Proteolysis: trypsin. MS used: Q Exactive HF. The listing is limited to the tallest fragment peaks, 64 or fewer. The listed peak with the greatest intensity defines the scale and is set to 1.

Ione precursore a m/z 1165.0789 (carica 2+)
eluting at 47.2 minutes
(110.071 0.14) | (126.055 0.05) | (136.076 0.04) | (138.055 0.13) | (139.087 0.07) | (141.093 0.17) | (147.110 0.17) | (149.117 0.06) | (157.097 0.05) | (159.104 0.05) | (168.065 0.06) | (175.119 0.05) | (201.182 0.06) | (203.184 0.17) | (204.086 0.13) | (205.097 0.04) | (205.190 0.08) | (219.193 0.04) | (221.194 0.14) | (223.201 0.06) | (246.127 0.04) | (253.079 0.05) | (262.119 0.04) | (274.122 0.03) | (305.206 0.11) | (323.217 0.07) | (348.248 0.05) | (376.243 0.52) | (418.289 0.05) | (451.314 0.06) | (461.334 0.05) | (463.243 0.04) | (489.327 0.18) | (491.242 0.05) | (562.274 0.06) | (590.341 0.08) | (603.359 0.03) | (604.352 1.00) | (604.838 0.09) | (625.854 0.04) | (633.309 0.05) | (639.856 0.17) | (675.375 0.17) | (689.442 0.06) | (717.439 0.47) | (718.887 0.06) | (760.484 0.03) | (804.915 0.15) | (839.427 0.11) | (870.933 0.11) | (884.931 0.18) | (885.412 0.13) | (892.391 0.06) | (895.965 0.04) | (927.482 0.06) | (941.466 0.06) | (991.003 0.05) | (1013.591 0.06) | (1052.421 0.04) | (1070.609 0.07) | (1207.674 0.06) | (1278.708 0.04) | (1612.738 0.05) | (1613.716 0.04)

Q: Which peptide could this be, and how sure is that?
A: (itraq8)-AIDIPAQGHAASGDC(cam)IVSGW, probability 0.99

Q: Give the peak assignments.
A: 604.352 [b3] | 376.243 [b1] | 717.439 [b4] | 884.931 [b15^2+] | 489.327 [b2] | 639.856 [b10^2+] | 675.375 [b11^2+] | 804.915 [b14^2+] | 110.071 [H immonium] | 1070.609 [b8] | 941.466 [b16^2+] | 1207.674 [b9] | 1013.591 [b7] | 562.274 [int. PAQGHA] | 718.887 [b12^2+] | 689.442 [a4] | 1612.738 [y16] | 991.003 [b17^2+] | 461.334 [a2] | 205.097 [y1] | 262.119 [y2] | 246.127 [int. C(cam)I-CO] | 1278.708 [b10] | 274.122 [int. C(cam)I]

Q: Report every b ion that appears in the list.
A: b1, b2, b3, b4, b7, b8, b9, b10, b11, b12, b14, b15, b16 and b17.

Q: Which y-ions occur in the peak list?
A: y1, y2 and y16.

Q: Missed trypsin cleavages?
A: No site was missed.

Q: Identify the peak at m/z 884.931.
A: The peak at m/z 884.931 comes from b15^2+, that is, the first 15 residues (AIDIPAQGHAASGDC), charge 2+.